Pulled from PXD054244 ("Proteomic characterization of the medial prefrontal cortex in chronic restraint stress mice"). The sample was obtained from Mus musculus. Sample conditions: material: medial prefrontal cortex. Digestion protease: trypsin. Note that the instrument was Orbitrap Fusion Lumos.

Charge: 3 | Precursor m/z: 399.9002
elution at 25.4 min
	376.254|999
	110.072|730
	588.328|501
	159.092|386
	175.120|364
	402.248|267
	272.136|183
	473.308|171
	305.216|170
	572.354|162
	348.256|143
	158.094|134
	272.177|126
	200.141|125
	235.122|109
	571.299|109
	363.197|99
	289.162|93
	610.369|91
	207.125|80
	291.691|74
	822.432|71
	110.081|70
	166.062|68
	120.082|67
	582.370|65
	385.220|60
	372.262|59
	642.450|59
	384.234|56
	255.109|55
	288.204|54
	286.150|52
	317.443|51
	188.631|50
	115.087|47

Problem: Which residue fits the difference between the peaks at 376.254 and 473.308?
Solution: The distance between the peaks is 97.054, which fits the residue mass of proline (P), 97.053.

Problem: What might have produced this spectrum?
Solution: [TMTpro]-APHWINR
Certainty: 0.99

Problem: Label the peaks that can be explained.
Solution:
mz,ion
175.120,y1
289.162,y2
402.248,y3
588.328,y4
363.197,y5++
376.254,b1
473.308,b2
610.369,b3
158.094,y1-NH3
272.136,y2-NH3
385.220,y3-NH3
571.299,y4-NH3
348.256,a1
582.370,a3
207.125,internal-PH-CO
235.122,internal-PH
110.072,imm. H
159.092,imm. W
305.216,whole tag